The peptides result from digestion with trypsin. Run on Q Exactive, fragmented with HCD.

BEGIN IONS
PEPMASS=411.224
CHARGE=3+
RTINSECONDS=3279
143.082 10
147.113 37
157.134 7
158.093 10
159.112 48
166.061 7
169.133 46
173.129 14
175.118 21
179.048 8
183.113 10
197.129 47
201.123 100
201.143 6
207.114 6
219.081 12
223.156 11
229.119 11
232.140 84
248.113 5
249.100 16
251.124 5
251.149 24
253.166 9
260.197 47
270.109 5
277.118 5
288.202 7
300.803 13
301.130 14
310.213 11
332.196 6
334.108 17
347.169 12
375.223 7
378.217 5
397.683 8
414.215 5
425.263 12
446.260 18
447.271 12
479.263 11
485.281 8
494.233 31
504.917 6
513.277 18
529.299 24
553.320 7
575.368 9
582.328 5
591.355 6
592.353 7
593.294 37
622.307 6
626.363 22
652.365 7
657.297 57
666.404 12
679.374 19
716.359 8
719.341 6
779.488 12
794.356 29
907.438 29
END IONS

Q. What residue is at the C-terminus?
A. Arginine (R)

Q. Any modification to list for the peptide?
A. No modifications to list.

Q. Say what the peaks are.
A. 175.118 -> y1+ +R, 232.140 -> y2+ +G, 347.169 -> y3+ +D, 494.233 -> y4+ +F, 657.297 -> y5+ +Y, 794.356 -> y6+ +H, 397.683 -> y6++, 907.438 -> y7+ +L, 575.368 -> b5+, 158.093 -> y1-NH3+, 310.213 -> PVL internal, 414.215 -> LHY internal, 447.271 -> PVLH internal, 513.277 -> VLHY internal

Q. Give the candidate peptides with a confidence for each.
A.
- KPVLHYFDGR, probability 0.99

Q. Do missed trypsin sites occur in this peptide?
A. It has none.